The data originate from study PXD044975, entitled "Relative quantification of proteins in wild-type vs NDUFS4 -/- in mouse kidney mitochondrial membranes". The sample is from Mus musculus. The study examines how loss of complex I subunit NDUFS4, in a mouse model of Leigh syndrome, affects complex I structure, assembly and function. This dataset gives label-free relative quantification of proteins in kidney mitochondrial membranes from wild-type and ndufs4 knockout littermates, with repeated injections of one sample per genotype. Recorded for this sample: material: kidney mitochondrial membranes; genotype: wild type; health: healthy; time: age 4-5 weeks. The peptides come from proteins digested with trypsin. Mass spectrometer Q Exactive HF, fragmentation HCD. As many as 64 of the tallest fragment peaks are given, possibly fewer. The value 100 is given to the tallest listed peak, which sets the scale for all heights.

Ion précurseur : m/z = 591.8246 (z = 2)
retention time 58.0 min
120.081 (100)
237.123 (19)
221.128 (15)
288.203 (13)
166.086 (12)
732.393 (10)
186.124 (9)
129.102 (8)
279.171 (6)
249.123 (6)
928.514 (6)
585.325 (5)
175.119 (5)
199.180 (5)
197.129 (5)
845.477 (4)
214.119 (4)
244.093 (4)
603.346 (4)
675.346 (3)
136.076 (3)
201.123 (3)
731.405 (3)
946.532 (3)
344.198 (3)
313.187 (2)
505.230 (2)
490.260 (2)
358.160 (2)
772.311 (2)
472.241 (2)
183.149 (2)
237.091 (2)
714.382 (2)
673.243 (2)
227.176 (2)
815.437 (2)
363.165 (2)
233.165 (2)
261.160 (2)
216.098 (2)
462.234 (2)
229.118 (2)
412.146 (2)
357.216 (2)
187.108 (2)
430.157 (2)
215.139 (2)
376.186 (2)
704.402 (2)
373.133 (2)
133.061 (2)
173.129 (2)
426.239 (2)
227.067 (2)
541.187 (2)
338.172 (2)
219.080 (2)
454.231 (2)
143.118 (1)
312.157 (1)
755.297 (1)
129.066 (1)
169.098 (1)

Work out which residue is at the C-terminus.
Alanine, i.e. A.

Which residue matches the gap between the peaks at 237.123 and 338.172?
The spacing comes out at 101.049. That corresponds to threonine (T), residue mass 101.048.

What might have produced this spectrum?
KVEDLFLTFA
Assignment confidence: 99%
Competing matches: -

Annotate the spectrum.
120.081: imm F; 197.129: internal LT-H2O; 201.123: internal VE-CO; 215.139: internal LT; 221.128: internal TF-CO; 229.118: internal VE; 233.165: internal LF-CO; 237.123: y2; 249.123: internal TF; 261.160: internal LF; 338.172: y3; 357.216: b3; 358.160: internal EDL; 376.186: internal DLF; 454.231: b4-H2O; 472.241: b4; 505.230: internal EDLF; 585.325: b5; 704.402: a6; 714.382: b6-H2O; 732.393: b6; 845.477: b7; 928.514: b8-H2O; 946.532: b8